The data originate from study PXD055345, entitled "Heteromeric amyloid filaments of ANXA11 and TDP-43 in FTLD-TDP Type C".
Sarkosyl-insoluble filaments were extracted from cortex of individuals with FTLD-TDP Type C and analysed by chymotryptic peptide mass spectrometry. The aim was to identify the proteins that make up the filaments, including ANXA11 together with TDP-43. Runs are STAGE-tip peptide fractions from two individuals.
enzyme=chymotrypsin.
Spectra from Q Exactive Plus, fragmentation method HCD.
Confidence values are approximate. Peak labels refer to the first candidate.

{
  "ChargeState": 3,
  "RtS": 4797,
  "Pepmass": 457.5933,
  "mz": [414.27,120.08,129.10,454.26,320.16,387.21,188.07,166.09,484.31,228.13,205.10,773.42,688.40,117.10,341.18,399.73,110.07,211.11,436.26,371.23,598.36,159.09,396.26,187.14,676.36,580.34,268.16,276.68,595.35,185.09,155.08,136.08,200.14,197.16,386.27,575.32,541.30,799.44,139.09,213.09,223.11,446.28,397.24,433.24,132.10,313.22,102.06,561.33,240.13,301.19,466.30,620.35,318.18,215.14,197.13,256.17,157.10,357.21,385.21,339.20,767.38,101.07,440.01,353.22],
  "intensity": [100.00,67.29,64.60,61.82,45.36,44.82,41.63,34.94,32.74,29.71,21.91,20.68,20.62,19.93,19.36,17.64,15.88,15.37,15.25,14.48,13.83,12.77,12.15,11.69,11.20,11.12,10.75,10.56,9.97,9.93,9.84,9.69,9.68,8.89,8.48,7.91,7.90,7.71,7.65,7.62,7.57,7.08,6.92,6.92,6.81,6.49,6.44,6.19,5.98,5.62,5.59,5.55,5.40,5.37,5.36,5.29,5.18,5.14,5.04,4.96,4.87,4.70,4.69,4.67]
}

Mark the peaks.
y1 = 166.09; y2 = 223.11; y3 = 320.16; y4 = 433.24; y5 = 561.33; y6 = 676.36; y7 = 773.42; y7++ = 387.21; b2 = 200.14; b3 = 301.19; b4 = 414.27; b5++ = 256.17; b6 = 598.36; y2-H2O = 205.10; b4-H2O = 396.26; b4-NH3 = 397.24; b6-H2O = 580.34; b7-H2O++ = 339.20; a4 = 386.27; int. LPG = 268.16; int. PDK = 341.18; int. DKL = 357.21; int. PDKL = 454.26; imm. F = 120.08

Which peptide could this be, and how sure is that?
#1 KATLPSPDKLPGF (confidence 99%)

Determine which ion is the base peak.
What appears at m/z 414.27 is b4, namely the first 4 residues (KATL), charge 1+.